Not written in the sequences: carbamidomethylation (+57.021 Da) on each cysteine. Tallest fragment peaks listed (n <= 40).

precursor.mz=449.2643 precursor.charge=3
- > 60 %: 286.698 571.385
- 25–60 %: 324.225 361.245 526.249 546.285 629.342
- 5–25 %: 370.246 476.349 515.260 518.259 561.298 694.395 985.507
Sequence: QKFEIEPLLTK, 0.60; alternatively something unlisted, 0.40
Annotation: 361.25 y3, 515.26 b4-H2O, 571.39 y5

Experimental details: organism=Flavobacterium johnsoniae. Sample details: medium: CYE medium. The enzyme used for digestion was trypsin. MS used: timsTOF Pro.